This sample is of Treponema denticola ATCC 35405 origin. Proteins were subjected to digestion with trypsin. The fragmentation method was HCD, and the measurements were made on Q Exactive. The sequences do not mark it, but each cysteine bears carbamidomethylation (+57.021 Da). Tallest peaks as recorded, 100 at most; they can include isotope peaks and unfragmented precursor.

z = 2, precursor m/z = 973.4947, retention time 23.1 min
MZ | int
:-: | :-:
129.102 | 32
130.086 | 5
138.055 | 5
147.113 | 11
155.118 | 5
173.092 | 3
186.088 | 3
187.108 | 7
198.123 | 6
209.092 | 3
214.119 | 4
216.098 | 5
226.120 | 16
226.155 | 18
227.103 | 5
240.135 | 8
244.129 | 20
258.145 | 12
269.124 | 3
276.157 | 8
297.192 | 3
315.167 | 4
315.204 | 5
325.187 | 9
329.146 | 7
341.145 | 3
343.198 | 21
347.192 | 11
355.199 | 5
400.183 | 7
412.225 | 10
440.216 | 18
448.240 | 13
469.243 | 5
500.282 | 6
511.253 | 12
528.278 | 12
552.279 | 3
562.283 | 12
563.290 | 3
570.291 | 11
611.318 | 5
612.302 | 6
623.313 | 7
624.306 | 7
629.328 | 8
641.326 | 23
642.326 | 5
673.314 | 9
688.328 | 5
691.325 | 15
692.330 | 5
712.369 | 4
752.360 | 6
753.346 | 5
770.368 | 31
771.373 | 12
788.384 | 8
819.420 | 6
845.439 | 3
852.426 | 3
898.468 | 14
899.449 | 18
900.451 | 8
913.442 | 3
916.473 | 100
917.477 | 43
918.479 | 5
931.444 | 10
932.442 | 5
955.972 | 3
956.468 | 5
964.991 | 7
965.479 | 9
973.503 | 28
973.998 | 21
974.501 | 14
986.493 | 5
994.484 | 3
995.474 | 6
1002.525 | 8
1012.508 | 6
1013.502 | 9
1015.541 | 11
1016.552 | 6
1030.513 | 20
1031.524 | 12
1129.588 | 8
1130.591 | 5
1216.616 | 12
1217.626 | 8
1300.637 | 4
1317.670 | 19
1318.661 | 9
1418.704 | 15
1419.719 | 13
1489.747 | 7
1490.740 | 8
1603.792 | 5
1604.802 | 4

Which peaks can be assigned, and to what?
y1 +K 147.11, y2 +E 276.16, y3 +A 347.19, y4 +T 448.24, y5 +N 562.28, y6 +E 691.33, y7 +K 819.42, y8 +P 916.47, y9 +V 1015.54, y10 +N 1129.59, y11 +S 1216.62, y12 +T 1317.67, y13 +T 1418.70, y14 +A 1489.75, y15 +N 1603.79, b2 +KD 244.13, b3 +V 343.20, b5 +NA 528.28, b6 +T 629.33, b9 +TSN 931.44, b10 +V 1030.51, y1-H2O 129.10, y1-NH3 130.09, y2-H2O 258.15, y6-H2O 673.31, y8-H2O 898.47, y8-NH3 899.45, y12-NH3 1300.64, b2-H2O 226.12, b2-NH3 227.10, b3-H2O 325.19, b4-NH3 440.22, b5-NH3 511.25, b6-H2O 611.32, b6-NH3 612.30, b7-H2O 712.37, b9-H2O 913.44, b10-H2O 1012.51, a3 315.20, a5 500.28, a10 1002.53, int AT 173.09, int NA 186.09, int VN 214.12, int NT 216.10, int PK 226.16, int DVN 329.15, int PKE 355.20, int DVNA 400.18, int PKEN 469.24, int PKENT 570.29, int PKENTA 641.33, y5 13C 563.29, int PKENTA 13C 642.33, y6 13C 692.33, y8-NH3 13C 900.45, y8 13C 917.48, y8 13C2 918.48, b9 13C 932.44, y9 13C 1016.55, b10 13C 1031.52, y10 13C 1130.59, y11 13C 1217.63, y13 13C 1419.72, y14 13C 1490.74, y15 13C 1604.80

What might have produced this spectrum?
KDVNATTSNVPKENTAEK (high)